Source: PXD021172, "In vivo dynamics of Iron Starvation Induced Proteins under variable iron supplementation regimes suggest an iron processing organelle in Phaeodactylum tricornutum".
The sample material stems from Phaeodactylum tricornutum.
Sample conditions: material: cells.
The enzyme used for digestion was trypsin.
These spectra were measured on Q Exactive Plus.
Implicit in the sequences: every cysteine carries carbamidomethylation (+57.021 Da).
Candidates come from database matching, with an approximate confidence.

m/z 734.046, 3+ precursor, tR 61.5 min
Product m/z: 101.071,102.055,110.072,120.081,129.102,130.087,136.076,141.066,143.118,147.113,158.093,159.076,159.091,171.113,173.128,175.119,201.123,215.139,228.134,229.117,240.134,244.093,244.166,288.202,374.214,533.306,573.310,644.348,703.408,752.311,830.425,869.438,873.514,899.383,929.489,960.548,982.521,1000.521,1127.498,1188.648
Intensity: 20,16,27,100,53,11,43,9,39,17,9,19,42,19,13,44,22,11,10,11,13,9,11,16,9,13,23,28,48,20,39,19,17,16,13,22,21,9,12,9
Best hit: HPQTCQFIDLSGIGITSGLR
Reliability: confident, 99%
Chemical formula: C95H154N28O30S; Theoretical neutral mass: 2199.1106 Da; Bonds covered: 10 of 19; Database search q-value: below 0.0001; Source protein: CRAL-TRIO domain-containing protein (PHATRDRAFT_44341, B7FTS0); Location: 256-275; Protein's organism: Phaeodactylum tricornutum
Annotated peaks:
m/z 101.07: Q immonium
m/z 110.07: H immonium
m/z 120.08: F immonium
m/z 158.09: y1-NH3
m/z 175.12: y1
m/z 228.13: GIG internal
m/z 288.20: y2
m/z 533.31: y5
m/z 703.41: y7
m/z 752.31: b6
m/z 873.51: y9
m/z 899.38: b7
m/z 960.55: y10
m/z 1127.50: b9
m/z 1188.65: y12